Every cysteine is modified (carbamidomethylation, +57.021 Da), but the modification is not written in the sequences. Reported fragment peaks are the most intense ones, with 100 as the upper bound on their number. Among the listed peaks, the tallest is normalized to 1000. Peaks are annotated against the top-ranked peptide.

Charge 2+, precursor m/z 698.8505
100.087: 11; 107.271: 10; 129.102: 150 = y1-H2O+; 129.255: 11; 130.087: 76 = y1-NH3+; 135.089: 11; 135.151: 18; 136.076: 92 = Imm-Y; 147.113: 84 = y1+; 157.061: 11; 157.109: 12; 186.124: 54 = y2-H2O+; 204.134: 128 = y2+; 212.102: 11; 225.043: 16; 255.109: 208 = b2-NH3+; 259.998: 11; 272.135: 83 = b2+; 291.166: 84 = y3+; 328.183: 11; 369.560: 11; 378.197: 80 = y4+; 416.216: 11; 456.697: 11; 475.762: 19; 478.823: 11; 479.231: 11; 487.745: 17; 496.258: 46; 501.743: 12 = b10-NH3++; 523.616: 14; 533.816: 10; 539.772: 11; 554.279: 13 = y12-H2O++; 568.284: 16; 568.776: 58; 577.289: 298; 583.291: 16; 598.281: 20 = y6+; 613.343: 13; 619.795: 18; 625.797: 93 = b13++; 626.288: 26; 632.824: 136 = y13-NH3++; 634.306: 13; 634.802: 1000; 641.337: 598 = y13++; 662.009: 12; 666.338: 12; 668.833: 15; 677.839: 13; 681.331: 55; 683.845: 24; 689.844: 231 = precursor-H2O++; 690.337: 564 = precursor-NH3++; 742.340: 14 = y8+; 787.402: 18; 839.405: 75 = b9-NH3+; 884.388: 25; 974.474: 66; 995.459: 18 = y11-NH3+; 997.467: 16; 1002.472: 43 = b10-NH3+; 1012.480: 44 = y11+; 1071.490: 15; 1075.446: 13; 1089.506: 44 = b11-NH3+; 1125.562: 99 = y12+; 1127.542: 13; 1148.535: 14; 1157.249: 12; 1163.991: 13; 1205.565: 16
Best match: DRLGGRSGGYSSGK
Posterior probability: 0.99
Could also be: none
Modifications: none
Elemental formula: C56H93N21O21
Precursor error: +0.7 ppm
Intensity explained: 59%
Backbone bonds with an ion: 9 of 13
Protein: Protein disulfide-isomerase A6 (Pdia6, Q922R8)
Protein positions: 137-150
Taxon: Mus musculus
Order taken from the database: G4-R6, S7-G8, G9-Y10

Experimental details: The sample analysed here came from Mus musculus. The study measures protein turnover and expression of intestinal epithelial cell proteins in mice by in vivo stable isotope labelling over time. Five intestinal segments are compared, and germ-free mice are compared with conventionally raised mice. Sample details: fraction: SAX fraction pH 11. Protease: trypsin. Fragmentation by HCD.